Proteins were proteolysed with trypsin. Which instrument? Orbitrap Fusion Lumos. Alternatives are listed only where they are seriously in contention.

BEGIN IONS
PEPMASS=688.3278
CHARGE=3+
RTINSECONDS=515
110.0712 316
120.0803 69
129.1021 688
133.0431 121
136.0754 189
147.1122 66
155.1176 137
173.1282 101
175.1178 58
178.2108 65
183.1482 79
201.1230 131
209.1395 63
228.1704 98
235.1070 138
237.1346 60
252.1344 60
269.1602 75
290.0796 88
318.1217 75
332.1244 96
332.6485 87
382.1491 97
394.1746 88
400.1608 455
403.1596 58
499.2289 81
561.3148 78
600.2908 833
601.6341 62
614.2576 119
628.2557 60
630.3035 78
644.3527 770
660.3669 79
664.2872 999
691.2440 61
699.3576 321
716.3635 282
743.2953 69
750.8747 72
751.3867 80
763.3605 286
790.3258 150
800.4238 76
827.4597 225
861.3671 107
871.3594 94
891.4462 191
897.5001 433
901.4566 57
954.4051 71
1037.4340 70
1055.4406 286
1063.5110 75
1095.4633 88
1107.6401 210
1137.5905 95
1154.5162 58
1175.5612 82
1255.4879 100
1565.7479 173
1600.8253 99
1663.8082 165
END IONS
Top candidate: DFHVDEQTTVKVPMM(ox)NR
Assignment confidence: low
Other possibilities: DFHVDEQTTVKVPM(ox)MNR - low
The peaks do not settle the modification site.
Labelled peaks (best match): 110.07 -> imm H, 120.08 -> imm F, 175.12 -> y1, 235.11 -> a2, 332.65 -> y5^2, 382.15 -> b3-H2O, 400.16 -> b3, 499.23 -> b4, 600.29 -> y5-CH4SO, 614.26 -> b5, 664.29 -> y5, 699.36 -> y6-CH4SO, 716.36 -> y12-H2O^2, 743.30 -> b6, 763.36 -> y6, 827.46 -> y7-CH4SO, 871.36 -> b7, 891.45 -> y7, 954.41 -> b8-H2O, 1055.44 -> b9-H2O, 1154.52 -> b10-H2O, 1663.81 -> y14